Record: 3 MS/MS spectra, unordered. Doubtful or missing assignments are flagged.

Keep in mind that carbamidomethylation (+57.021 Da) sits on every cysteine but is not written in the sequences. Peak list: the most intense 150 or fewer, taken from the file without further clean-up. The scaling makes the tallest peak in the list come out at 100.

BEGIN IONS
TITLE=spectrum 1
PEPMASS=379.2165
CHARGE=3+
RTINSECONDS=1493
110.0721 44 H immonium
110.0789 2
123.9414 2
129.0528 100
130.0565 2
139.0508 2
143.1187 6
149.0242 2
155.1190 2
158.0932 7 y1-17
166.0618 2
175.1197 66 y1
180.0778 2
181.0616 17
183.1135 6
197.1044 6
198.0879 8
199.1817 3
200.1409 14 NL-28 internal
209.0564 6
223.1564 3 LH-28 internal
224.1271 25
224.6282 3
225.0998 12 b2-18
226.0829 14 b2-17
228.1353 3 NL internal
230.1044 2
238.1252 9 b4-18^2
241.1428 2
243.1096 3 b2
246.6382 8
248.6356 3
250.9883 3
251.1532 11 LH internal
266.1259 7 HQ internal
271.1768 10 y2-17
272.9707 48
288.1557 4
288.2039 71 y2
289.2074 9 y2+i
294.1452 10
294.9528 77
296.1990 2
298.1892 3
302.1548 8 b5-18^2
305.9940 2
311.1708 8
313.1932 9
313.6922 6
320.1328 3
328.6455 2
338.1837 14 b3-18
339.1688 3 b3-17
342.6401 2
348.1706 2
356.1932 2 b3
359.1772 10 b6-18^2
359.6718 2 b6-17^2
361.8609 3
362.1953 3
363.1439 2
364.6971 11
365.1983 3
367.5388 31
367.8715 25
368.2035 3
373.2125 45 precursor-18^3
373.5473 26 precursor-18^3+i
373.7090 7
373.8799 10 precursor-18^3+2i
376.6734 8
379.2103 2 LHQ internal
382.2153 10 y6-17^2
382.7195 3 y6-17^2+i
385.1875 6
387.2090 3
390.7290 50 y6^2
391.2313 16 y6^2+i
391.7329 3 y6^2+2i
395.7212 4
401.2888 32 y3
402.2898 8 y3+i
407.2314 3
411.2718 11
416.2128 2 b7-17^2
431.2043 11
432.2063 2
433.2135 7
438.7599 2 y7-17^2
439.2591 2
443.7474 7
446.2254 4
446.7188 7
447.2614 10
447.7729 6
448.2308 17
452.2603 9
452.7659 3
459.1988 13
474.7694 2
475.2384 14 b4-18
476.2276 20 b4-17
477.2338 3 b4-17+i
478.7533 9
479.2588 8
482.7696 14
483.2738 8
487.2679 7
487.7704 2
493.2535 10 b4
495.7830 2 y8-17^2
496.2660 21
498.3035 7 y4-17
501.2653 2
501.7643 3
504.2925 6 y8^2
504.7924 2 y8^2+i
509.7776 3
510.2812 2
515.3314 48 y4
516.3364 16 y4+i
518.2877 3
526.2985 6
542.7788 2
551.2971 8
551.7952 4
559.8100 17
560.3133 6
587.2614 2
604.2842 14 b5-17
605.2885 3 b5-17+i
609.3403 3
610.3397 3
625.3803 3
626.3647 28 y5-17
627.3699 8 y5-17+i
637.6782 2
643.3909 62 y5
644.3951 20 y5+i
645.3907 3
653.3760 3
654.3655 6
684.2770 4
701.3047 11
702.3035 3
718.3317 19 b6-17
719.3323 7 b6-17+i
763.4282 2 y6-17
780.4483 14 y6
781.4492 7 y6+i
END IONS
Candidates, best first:
1. QNLHQNLIR [99%]

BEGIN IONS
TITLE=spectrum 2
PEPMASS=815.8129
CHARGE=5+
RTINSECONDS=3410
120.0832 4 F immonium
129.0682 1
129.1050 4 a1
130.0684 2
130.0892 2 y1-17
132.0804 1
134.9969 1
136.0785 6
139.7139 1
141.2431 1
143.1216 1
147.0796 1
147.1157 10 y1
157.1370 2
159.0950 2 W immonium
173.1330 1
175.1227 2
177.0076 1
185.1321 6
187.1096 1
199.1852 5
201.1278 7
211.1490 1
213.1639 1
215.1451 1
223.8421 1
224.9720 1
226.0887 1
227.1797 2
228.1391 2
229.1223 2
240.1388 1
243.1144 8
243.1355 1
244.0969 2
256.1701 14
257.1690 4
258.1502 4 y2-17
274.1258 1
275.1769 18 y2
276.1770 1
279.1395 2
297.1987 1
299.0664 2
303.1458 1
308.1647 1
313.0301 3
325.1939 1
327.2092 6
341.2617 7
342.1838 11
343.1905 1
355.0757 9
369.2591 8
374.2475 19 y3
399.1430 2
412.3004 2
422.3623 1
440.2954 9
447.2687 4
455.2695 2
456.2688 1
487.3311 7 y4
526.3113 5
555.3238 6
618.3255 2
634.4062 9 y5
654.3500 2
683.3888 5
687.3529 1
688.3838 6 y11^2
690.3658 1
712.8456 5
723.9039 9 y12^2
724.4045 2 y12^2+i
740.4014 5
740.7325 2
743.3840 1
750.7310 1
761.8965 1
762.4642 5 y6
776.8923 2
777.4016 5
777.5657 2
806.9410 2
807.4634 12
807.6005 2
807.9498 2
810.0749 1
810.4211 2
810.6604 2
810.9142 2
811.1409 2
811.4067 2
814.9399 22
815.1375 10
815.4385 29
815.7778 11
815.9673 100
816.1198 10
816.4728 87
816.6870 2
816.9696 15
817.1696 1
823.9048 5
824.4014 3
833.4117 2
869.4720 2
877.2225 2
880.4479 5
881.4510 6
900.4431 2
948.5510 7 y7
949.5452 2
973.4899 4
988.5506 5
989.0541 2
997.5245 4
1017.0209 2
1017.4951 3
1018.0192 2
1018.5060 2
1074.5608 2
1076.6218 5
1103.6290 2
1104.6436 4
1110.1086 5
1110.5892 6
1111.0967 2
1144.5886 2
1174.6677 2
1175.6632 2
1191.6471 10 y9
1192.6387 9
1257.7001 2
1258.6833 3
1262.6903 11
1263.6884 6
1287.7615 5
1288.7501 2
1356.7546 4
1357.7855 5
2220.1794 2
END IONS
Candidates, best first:
1. (carb)-IDMGNSLIERGACAGSEDAVKARLAALADQWQFLVQK [60%]

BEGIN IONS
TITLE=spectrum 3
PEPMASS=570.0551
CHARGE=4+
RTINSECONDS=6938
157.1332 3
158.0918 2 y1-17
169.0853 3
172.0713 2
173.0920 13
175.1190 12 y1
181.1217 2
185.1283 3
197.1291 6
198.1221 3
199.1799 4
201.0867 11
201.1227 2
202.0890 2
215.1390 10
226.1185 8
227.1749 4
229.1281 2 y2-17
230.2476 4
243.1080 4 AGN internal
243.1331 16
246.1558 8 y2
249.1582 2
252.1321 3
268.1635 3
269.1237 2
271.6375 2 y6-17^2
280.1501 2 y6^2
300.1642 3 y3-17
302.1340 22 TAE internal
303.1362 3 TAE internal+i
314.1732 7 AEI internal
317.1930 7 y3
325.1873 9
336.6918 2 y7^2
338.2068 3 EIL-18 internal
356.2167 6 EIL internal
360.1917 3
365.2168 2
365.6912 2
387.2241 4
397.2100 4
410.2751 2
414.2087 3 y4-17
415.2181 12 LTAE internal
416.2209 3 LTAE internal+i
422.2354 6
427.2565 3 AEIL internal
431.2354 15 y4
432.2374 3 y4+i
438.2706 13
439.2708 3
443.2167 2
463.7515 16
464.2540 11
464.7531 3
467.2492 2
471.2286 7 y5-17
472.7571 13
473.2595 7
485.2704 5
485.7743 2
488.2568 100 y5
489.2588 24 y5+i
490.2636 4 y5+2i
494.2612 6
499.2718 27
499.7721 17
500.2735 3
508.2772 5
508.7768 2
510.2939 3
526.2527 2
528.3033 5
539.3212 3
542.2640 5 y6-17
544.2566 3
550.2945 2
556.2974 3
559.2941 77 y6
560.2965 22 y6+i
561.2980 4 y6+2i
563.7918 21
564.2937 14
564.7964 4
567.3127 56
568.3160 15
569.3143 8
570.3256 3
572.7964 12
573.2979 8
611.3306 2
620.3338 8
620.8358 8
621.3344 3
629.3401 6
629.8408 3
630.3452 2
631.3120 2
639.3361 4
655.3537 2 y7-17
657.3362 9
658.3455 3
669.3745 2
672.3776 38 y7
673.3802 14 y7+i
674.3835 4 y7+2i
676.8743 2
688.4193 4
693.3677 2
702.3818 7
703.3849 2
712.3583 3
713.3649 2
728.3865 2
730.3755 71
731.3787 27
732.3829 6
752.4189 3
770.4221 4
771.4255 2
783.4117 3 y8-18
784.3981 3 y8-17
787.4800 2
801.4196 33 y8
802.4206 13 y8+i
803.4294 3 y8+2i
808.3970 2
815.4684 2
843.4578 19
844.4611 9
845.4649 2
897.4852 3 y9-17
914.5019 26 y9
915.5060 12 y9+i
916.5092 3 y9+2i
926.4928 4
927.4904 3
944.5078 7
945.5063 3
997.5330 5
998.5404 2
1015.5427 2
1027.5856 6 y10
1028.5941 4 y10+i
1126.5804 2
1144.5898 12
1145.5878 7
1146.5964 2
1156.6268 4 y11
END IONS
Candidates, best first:
1. (ac)-M(ox)AAVLEYLTAEILELAGNAAR [90%]

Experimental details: Material from Homo sapiens was analysed. Fragmentation mode: HCD.